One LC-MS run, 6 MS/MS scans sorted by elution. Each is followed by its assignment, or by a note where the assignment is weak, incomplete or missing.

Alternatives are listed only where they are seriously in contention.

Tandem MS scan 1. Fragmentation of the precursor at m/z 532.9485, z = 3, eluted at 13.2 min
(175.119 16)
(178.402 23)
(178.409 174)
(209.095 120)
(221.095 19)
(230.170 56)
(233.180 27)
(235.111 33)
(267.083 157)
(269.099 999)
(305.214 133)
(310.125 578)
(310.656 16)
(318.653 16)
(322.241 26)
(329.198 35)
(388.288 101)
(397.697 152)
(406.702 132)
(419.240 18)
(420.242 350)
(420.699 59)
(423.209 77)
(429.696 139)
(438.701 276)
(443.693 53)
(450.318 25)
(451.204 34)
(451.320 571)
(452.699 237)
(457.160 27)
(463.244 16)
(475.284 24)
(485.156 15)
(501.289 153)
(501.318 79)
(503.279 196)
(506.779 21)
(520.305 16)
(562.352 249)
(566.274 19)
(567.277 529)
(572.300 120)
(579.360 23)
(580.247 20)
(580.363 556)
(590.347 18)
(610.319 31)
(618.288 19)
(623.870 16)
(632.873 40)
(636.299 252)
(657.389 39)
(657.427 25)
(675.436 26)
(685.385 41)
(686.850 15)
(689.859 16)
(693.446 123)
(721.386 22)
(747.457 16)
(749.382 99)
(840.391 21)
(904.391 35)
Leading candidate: no confident match

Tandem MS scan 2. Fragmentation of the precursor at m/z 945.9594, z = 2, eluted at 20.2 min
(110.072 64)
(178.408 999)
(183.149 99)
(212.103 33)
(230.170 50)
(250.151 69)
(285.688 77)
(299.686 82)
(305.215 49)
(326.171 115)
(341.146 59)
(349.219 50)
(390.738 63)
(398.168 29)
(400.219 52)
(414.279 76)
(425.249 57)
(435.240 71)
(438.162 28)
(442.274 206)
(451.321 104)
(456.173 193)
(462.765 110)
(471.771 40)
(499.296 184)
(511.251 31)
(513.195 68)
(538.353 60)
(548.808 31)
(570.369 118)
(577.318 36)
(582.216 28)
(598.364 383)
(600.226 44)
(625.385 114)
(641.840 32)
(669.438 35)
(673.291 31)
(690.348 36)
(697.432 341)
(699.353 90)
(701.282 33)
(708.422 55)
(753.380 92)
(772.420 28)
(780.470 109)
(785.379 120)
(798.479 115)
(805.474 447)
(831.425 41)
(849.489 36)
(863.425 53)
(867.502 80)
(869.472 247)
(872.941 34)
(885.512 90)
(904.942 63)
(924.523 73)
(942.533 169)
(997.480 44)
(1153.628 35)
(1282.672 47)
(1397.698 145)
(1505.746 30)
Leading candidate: no confident match

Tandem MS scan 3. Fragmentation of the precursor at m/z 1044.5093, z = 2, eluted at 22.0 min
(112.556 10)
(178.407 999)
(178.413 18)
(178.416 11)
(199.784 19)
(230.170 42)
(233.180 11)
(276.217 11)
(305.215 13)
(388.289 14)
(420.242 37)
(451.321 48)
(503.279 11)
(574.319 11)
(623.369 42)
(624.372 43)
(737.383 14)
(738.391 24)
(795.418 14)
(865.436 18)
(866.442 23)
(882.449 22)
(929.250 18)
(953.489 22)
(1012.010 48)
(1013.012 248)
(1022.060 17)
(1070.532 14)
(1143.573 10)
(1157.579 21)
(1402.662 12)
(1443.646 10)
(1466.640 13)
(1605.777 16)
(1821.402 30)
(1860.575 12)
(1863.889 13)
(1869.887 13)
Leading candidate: unknown

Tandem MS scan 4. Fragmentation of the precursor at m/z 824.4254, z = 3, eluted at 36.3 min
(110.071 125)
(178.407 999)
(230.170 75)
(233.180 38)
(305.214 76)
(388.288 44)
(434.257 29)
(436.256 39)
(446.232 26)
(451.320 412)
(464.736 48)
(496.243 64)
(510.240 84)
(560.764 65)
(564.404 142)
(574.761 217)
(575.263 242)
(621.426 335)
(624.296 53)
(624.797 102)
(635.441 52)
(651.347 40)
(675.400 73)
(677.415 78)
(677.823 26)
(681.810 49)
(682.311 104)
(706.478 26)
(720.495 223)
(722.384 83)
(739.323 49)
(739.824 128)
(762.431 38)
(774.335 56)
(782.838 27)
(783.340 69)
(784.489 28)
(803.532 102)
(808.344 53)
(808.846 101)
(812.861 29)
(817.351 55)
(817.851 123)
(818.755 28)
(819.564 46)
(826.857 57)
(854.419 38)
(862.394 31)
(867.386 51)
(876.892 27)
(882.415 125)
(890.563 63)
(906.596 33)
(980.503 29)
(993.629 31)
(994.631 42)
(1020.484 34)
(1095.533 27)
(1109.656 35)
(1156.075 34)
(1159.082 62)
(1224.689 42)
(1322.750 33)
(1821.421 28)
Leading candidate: no reliable match

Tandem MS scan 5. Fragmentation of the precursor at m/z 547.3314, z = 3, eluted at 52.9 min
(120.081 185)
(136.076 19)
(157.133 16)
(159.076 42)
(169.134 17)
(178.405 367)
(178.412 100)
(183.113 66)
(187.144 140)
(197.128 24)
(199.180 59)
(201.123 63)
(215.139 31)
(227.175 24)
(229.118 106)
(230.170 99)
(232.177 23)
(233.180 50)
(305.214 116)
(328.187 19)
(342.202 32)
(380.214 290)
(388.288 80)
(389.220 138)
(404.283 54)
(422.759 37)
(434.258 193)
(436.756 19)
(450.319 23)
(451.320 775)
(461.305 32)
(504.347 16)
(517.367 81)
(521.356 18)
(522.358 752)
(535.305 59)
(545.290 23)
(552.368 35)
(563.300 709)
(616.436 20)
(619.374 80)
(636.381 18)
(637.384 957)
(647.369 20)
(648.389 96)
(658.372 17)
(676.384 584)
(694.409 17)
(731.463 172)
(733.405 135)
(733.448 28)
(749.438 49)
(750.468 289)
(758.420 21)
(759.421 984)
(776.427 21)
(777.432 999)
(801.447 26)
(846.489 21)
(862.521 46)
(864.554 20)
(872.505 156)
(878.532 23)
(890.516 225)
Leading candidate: (+304.21)-EEITILDAK(+304.21), very high, 99%
Peak assignments:
187.14 → internal IT-28
197.13 → internal IT-18
199.18 → internal IL-28
201.12 → internal LD-28
215.14 → internal IT
227.18 → internal IL
229.12 → internal LD
305.21 → tag ion
342.20 → internal ILD
434.26 → b1
451.32 → y1
504.35 → y2-18
522.36 → y2
535.31 → a2
545.29 → b2-18
563.30 → b2
619.37 → y3-18
637.38 → y3
648.39 → a3
658.37 → b3-18
676.38 → b3
733.45 → y4-17
749.44 → a4
750.47 → y4
759.42 → b4-18
777.43 → b4
862.52 → a5
872.51 → b5-18
890.52 → b5

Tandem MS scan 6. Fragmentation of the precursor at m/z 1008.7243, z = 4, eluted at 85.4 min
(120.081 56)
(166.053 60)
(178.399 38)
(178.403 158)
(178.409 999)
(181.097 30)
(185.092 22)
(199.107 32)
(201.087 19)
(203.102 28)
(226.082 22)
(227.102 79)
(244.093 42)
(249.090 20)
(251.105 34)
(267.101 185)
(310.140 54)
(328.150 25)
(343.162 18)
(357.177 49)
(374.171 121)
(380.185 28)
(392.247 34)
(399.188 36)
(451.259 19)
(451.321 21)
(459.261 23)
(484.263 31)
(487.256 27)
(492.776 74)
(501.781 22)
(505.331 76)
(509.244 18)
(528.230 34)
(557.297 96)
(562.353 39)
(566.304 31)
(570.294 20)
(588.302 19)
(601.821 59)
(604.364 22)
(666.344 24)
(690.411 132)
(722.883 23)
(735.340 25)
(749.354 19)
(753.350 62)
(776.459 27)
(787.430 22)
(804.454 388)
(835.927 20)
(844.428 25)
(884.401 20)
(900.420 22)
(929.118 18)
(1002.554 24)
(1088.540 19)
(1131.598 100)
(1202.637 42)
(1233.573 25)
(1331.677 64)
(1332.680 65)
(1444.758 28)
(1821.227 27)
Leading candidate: unknown

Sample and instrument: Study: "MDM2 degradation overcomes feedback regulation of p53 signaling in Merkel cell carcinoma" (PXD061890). Sample from Homo sapiens. The study tests whether degrading MDM2 (KTX-049, KT-253) activates p53 more potently than inhibiting it (DS-3032) in Merkel cell carcinoma. In this dataset, virus-positive MCC cell lines MKL-1 and WaGa were treated in triplicate with DMSO, KTX-049 or DS-3032 for 1 or 24 h. Their proteomes were profiled by TMT multiplexing, with each run being one fraction of a cell-line plex. Enzymatic digestion was performed using trypsin. Spectra from Orbitrap Fusion Lumos, fragmentation method HCD.